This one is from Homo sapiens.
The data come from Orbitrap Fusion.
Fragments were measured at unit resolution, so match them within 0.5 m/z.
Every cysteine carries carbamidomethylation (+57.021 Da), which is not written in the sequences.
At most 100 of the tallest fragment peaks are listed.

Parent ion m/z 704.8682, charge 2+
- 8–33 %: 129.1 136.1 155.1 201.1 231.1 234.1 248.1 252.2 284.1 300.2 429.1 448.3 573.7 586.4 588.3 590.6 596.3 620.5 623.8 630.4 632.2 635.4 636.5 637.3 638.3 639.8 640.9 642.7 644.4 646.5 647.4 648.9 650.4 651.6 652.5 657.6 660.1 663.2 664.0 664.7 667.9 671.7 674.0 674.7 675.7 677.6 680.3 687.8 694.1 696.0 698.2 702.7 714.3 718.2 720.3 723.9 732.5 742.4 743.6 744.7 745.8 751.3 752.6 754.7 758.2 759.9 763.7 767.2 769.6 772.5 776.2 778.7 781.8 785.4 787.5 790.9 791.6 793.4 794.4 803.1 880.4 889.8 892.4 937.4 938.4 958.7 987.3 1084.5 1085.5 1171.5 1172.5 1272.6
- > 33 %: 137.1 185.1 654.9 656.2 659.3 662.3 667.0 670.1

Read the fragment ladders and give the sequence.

The precursor ion at m/z 704.8682 carries charge 2+, so its neutral mass is 1407.722 Da.

Here is the y series, read from the C-terminus and starting from water plus a proton (19.018):
y? 185.1: +166.1 = a stretch of undetermined residues
y? 300.2: +115.1 = D
y? 429.1: +128.9 = E
y? 680.3: +251.2 = a gap consistent with H + N
y? 793.4: +113.1 = L/I
y? 880.4: +87.0 = S
y? 937.4: +57.0 = G
y? 1084.5: +147.1 = F
y? 1171.5: +87.0 = S
y? 1272.6: +101.1 = T
Beyond the last y ion, up to the whole peptide (MH+): 136.1 = a stretch of undetermined residues

Result: <gap 136.1>TSFGSL<gap 251.2>ED<gap 166.1>, incomplete where a mass is shown. L = Leu or Ile.

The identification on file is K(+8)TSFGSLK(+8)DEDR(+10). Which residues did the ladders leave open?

- K(+8): calculated 136.109, observed 136.1
- K(+8)D: calculated 251.136, observed 251.2
- R(+10): calculated 166.109, observed 166.1
Its calculated mass is 1407.720 Da, and the precursor gives 1407.722.

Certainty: very high
Fragment matches: 185.1 [y1]; 300.2 [y2]; 429.1 [y3]; 586.4 [y10^2+]; 662.3 [y5-H2O]; 663.2 [y5-H2O 13C]; 680.3 [y5]; 696.0 [p-H2O^2+]; 793.4 [y6]; 880.4 [y7]; 937.4 [y8]; 938.4 [y8 13C]; 1084.5 [y9]; 1085.5 [y9 13C]; 1171.5 [y10]; 1172.5 [y10 13C]; 1272.6 [y11]